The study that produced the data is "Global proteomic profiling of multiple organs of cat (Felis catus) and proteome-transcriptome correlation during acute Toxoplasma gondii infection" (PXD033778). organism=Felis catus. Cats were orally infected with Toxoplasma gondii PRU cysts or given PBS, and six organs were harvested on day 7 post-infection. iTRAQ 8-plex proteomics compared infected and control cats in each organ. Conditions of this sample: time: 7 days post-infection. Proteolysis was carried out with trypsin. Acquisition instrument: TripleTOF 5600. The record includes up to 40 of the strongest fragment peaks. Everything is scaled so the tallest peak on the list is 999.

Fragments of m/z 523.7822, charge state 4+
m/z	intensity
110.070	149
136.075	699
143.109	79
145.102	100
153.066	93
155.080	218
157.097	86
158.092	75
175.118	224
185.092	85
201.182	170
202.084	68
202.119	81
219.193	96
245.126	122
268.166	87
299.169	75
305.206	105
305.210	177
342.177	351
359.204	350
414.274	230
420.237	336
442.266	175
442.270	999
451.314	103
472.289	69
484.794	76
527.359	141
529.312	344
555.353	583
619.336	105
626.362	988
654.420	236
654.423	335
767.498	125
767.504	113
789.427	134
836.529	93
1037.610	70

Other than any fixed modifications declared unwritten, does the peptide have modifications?
Yes. To report: an iTRAQ 8-plex tag on the N-terminus and oxidation on M10.

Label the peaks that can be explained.
y1 175.12
y3 359.20
y4 472.29
y5 529.31
y6 626.36
y7 789.43
b1 442.27
b2 555.35
b3 654.42
b4 767.50
b7^2 484.79
y1-NH3 158.09
y2-NH3 245.13
y3-NH3 342.18
b5-H2O 836.53
b8-H2O 1037.61
a1 414.27
a2 527.36
int. PG 155.08
int. PS-CO 157.10
int. PS 185.09
int. PGL 268.17
imm. H 110.07
imm. Y 136.08
cleaved tag 305.21

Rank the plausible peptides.
(itraq8)-HIVLSGGSTM(ox)YPGLPSR [99%]

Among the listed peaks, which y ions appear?
y1, y3, y4, y5, y6 and y7.